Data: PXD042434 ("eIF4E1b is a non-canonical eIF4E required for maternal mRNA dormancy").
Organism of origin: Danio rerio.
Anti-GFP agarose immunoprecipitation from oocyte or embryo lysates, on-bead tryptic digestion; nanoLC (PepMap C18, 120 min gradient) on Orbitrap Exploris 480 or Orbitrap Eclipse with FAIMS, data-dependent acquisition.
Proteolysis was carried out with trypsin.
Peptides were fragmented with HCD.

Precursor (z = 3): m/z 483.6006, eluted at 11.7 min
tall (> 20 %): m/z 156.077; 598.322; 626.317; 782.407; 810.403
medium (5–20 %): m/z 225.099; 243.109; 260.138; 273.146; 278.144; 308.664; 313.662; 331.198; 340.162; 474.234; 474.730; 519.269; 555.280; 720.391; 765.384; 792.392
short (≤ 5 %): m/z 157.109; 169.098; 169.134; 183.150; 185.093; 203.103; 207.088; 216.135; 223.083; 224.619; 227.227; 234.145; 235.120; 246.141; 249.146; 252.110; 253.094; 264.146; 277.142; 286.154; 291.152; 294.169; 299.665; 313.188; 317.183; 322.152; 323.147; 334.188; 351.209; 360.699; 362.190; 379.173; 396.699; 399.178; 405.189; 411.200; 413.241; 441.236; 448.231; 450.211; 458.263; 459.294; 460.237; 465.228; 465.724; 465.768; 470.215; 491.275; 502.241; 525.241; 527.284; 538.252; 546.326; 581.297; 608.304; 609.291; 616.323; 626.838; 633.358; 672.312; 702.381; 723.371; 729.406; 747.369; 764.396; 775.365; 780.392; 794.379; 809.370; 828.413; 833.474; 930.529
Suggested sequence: PVHNAPISSSKPSK
ID confidence: 99%
Modified residues: none | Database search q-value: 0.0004 | Organism: Danio rerio | Measured neutral mass: 1447.780 Da | Order not shown by the fragments: P1-V2, S13-K14
Peak assignments: {"234.145": "y2+ +SK", "331.198": "y3+ +P", "459.294": "y4+ +K", "546.326": "y5+ +S", "633.358": "y6+ +S", "317.183": "y6++", "720.391": "y7+ +S", "360.699": "y7++", "833.474": "y8+ +I", "930.529": "y9+ +P", "465.768": "y9++", "626.838": "y12++ +HNA", "334.188": "b3+ +PVH", "448.231": "b4+ +N", "224.619": "b4++", "519.269": "b5+ +A", "260.138": "b5++", "616.323": "b6+ +P", "308.664": "b6++", "729.406": "b7+ +I", "216.135": "y2-H2O+", "313.188": "y3-H2O+", "702.381": "y7-H2O+", "502.241": "b5-NH3+", "169.134": "a2+", "491.275": "a5+"}